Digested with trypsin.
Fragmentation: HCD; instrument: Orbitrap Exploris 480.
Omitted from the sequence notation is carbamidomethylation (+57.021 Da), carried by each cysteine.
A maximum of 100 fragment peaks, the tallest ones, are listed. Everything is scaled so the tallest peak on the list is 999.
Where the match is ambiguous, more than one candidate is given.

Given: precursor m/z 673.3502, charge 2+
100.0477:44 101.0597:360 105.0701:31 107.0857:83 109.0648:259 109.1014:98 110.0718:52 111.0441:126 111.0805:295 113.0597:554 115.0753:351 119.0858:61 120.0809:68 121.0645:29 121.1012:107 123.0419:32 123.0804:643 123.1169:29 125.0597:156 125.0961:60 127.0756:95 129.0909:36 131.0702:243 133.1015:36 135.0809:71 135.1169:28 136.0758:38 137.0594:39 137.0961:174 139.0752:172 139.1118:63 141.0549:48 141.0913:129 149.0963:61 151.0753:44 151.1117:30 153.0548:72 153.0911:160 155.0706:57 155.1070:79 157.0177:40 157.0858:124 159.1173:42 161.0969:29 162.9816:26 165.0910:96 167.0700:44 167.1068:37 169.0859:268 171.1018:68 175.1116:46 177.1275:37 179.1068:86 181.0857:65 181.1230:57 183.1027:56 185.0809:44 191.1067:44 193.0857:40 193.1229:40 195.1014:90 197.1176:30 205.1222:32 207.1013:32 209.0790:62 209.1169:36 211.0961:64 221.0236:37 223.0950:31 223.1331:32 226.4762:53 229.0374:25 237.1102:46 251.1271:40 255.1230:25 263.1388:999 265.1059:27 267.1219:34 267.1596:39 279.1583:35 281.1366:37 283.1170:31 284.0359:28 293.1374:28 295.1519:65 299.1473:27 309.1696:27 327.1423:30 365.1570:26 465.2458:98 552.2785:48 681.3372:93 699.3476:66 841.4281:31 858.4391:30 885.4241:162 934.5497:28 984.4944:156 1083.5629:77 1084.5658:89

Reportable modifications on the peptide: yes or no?
Nope.

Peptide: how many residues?
Number of residues: 11.

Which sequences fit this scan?
DVIHSFWVVPF
Match probability: 99%
Not ruled out: none

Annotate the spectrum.
immonium H = 110.07; immonium F = 120.08; y2 = 263.14; b4 = 465.25; b5 = 552.28; b6-H2O = 681.34; b6 = 699.35; b7 = 885.42; b8 = 984.49; b9 = 1083.56; b9 isotope = 1084.57